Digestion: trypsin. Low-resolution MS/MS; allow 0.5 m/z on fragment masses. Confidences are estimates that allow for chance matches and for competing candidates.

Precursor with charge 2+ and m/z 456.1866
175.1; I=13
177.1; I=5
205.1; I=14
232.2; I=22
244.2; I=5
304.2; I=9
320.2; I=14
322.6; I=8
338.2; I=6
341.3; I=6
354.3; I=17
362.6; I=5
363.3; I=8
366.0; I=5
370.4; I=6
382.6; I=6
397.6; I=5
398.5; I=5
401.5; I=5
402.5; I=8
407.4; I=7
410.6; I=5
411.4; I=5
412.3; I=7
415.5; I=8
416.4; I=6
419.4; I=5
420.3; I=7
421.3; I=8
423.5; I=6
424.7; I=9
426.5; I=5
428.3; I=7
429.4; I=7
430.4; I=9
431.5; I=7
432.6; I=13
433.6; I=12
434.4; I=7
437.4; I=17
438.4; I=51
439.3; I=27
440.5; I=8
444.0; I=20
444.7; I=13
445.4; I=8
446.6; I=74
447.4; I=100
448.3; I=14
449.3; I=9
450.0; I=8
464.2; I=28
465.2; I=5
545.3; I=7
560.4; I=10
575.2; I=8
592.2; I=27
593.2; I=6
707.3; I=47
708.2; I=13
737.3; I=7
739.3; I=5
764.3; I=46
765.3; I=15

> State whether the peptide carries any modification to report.
Yes, this peptide has carbamidomethylation on C5.

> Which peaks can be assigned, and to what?
y1 +R (175.1); y2 +E (304.2); y3 +C(cam) (464.2); y4 +Q (592.2); y5 +D (707.3); y5++ (354.3); y6 +G (764.3); y6++ (382.6); b2 +FG (205.1); b3 +D (320.2); b6 +QC(cam)E (737.3); y4-NH3 (575.2); a2 (177.1); precursor-H2O++ (447.4); y3 13C (465.2); y4 13C (593.2); y5 13C (708.2); y6 13C (765.3)

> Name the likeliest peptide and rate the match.
- FGDQC(cam)ER | 0.99

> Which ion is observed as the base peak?
m/z 447.4 is labelled precursor-H2O++, which refers to the whole peptide after loss of water.

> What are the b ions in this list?
b2, b3 and b6.